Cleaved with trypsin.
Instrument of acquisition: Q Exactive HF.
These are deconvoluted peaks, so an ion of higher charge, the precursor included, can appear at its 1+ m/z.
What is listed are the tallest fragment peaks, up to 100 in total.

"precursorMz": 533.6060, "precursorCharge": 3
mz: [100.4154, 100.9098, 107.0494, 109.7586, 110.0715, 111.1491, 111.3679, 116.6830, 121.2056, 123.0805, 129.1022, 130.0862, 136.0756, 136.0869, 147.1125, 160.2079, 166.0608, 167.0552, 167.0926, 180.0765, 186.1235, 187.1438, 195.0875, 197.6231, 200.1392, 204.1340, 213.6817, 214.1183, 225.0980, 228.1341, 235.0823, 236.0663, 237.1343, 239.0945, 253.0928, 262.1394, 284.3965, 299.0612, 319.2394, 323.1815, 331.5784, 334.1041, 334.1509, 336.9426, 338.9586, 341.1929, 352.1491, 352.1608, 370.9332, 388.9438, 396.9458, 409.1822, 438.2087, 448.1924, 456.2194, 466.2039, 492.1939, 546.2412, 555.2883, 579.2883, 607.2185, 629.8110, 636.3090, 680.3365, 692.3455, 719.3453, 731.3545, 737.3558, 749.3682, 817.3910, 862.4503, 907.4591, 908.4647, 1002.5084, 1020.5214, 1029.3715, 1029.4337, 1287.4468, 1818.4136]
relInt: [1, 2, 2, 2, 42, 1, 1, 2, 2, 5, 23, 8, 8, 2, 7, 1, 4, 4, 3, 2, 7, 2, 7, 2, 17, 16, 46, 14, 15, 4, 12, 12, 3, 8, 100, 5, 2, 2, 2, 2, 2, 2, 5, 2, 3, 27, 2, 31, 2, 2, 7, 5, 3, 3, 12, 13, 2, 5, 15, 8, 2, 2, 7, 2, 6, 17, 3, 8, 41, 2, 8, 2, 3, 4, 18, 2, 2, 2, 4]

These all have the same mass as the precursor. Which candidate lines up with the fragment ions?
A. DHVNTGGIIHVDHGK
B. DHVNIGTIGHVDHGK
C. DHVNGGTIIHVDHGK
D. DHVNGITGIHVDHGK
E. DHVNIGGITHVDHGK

B

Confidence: confident, 99%
Fragment ions: y1 147.1125; y2 204.1340; y3 341.1929; y4 456.2194; y5 555.2883; y6 692.3455; y7 749.3682; y8 862.4503; y10 1020.5214; b2 253.0928; b3 352.1608; b4 466.2039; b5 579.2883; b6 636.3090; b7 737.3558; b9 907.4591; b12^2 629.8110; y1-H2O 129.1022; y1-NH3 130.0862; y2-H2O 186.1235; y3-H2O 323.1815; y4-H2O 438.2087; y7-H2O 731.3545; y10-H2O 1002.5084; b2-H2O 235.0823; b3-H2O 334.1509; b4-H2O 448.1924; b7-H2O 719.3453; a2 225.0980; GH-CO internal 167.0926; GH internal 195.0875; NI-CO internal 200.1392; VN internal 214.1183; NI internal 228.1341; HV internal 237.1343; GHVD internal 409.1822; imm H 110.0715